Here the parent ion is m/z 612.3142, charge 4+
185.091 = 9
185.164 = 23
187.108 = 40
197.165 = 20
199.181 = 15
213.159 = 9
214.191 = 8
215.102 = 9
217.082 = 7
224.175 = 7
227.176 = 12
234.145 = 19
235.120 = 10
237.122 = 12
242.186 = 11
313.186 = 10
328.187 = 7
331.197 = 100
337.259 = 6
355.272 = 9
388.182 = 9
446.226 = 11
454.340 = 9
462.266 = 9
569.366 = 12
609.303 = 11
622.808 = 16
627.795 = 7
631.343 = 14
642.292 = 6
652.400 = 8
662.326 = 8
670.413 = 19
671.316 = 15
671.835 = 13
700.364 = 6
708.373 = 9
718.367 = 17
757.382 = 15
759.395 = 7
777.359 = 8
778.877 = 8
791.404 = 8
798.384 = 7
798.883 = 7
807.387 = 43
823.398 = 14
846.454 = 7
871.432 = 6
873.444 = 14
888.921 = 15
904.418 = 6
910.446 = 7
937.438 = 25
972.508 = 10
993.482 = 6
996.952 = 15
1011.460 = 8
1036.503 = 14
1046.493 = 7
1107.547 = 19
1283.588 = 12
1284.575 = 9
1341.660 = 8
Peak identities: y2 = 234.15, y3 = 331.20, y4 = 446.23, y6 = 631.34, y7 = 718.37, y12 = 1107.55, y13^2 = 622.81, y14 = 1341.66, y17^2 = 778.88, y18^2 = 807.39, y19^2 = 888.92, y21^2 = 996.95, y22^2 = 1046.49, b2 = 242.19, b3 = 355.27, b4 = 454.34, b5 = 569.37, b6 = 670.41, b17^2 = 791.40, y3-H2O = 313.19, y4-NH3^2 = 215.10, y7-H2O = 700.36, y14-H2O^2 = 662.33, y18-H2O^2 = 798.38, y18-NH3^2 = 798.88, b2-H2O = 224.18, b3-H2O = 337.26, b6-H2O = 652.40, a2 = 214.19, int(SP) = 185.09, int(IV-CO) = 185.16, int(II-CO) = 199.18, int(IV) = 213.16, int(DT) = 217.08, int(II) = 227.18, int(PH) = 235.12, int(IVD) = 328.19, int(SGKD) = 388.18
Best hit: KIIVDTYGGASPHGGGAFSGKDPSK
P(correct): 99%
Other possibilities: none
Molecular formula: C108H168N30O35; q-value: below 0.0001; From protein: S-adenosylmethionine synthase (metK, Q1LS34); Protein positions: 248-272; Protein's organism: Cupriavidus metallidurans; Neutral mass: 2445.228 Da; Residues whose order the peaks leave open: K1-I2, G9-S11, G14-A17, G20-K21, S24-K25

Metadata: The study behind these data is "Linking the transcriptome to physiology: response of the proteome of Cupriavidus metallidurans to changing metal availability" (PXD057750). The sample under study is from Cupriavidus metallidurans CH34. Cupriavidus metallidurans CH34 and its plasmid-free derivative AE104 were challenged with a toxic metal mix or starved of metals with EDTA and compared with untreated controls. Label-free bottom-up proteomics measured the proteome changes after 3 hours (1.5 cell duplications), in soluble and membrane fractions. Sample details: medium: Tris-buffered mineral salt medium with sodium gluconate. The protease used was trypsin. Precursors were fragmented using HCD; instrument: Orbitrap Exploris 480.